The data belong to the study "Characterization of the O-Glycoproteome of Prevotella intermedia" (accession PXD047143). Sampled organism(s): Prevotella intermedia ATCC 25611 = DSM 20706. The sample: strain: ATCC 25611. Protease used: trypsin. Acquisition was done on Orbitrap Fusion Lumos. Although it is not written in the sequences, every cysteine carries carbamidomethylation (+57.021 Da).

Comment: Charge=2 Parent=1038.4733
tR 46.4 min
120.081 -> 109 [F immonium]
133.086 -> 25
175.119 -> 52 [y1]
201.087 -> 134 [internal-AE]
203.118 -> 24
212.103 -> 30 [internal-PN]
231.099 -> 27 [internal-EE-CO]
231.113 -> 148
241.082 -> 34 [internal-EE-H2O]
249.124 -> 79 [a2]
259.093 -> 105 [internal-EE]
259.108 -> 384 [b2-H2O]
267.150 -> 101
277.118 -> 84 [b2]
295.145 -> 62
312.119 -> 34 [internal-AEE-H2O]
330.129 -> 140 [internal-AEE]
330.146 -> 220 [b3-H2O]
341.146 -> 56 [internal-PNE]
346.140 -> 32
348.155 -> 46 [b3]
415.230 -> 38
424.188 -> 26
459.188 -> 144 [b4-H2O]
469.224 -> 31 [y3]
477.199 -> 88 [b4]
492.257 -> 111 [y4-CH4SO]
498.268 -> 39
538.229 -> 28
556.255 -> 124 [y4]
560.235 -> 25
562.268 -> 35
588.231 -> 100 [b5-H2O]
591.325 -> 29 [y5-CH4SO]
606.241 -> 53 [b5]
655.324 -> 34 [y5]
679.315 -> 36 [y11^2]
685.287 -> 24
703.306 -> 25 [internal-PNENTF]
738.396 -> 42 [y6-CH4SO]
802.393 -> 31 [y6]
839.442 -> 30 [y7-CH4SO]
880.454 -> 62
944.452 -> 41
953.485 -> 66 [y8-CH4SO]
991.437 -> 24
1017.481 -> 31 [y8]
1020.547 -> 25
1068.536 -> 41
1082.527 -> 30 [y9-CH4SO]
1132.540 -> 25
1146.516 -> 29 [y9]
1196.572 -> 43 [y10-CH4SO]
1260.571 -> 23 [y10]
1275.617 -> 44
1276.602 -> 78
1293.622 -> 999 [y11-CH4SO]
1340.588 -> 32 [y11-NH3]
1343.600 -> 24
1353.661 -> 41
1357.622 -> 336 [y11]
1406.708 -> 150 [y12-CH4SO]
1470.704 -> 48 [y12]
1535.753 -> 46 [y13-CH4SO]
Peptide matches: {"[Acetyl]-SFAEELPNENTFVSFM[Oxidation]R": 0.90}
PTMs: acetylation on the N-terminus and oxidation on M16 | Molecular formula: C92H134N22O31S | Monoisotopic mass: 2074.9306 Da | Precursor mass error: +0.7 ppm | Intensity explained: 81% | Backbone bonds with an ion: 13 of 16 | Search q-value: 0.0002 | Precursor neutral mass: 2074.932 Da | Stretches of unproven order: S1-F2, N10-T11, F15-M16